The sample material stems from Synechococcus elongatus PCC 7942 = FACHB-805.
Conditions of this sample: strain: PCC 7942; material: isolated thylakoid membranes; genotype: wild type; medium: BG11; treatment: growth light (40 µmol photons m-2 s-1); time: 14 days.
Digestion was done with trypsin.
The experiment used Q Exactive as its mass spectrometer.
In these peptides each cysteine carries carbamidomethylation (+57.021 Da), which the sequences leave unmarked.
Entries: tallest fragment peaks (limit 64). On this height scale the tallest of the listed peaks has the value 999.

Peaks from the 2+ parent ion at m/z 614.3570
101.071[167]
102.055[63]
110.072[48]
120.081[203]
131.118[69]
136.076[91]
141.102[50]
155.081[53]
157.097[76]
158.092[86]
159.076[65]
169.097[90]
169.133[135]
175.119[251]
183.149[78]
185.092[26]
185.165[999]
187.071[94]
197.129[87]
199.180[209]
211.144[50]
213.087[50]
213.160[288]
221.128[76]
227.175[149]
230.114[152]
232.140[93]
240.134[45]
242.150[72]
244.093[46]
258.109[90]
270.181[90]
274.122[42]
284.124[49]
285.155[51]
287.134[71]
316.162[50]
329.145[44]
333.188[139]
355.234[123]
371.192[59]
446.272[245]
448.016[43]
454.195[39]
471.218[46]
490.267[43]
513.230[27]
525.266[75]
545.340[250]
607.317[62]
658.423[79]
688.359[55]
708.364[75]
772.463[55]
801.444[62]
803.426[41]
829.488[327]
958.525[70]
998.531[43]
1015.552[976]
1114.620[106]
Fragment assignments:
175.12	y1 +R
232.14	y2 +G
333.19	y3 +T
446.27	y4 +L
545.34	y5 +V
658.42	y6 +L
772.46	y7 +N
829.49	y8 +G
958.53	y9 +E
1015.55	y10 +G
1114.62	y11 +V
213.16	b2 +IV
270.18	b3 +G
158.09	y1-NH3
316.16	y3-NH3
998.53	y10-NH3
185.17	a2
157.10	internal VG
159.08	internal TG
187.07	internal GE
244.09	internal GEG
285.16	internal GNL
102.06	immonium E
Top candidate: IVGEGNLVLTGR
ID confidence: very strong, 99%
Chemical formula: C53H94N16O17 | Precursor mass error: +0.9 ppm | Explained intensity: 61% | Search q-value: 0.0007 | Specificity: one end was not made by the enzyme | Order not shown by the fragments: none